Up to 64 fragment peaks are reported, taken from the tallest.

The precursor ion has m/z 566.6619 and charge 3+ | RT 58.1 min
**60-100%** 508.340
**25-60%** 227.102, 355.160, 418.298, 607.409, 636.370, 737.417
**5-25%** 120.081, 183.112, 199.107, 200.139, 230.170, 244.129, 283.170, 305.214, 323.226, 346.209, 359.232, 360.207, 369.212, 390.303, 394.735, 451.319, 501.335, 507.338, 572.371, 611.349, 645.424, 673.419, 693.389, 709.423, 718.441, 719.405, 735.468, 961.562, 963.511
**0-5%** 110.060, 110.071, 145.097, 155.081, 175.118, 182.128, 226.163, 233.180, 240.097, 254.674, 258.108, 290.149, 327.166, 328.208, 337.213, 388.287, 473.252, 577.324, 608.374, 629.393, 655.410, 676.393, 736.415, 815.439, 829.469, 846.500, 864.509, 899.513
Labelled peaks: y1 +K(tmtpro) 451.319, y1^2 226.163, y2 +G 508.340, y2^2 254.674, y3 +V 607.409, y4 +Q 735.468, y5 +E 864.509, y6 +P 961.562, b1 +(tmtpro)-I 418.298, b3 +M(ox)A 636.370, b4 +T 737.417, b6 +PE 963.511, y4-17 718.441, y5-18 846.500, b2-64 501.335, b3-64 572.371, b4-64 673.419, b4-18 719.405, b6-64 899.513, a1 390.303, a3 608.374, a4 709.423, int(TP) 199.107, int(PE) 227.102, int(EQ-18) 240.097, int(EQ) 258.108, int(PEQ) 355.160, tag ion 305.214
ID: (tmtpro)-IM(ox)ATPEQVGK(tmtpro)
Match confidence: 99%
Elemental formula: C62[13C]14H130N14[15N]4O22S
Matched intensity: 71%
Cleavages seen: 8 of 9
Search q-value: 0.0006
From protein: X-ray repair cross-complementing protein 6 (XRCC6, P12956)
Location: 452-461
Protein's organism: Homo sapiens
Order not shown by the fragments: M2-A3

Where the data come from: The sample under study is from Homo sapiens. Proteins were cut into peptides with trypsin. Mass spectrometer Orbitrap Exploris 480, fragmentation HCD.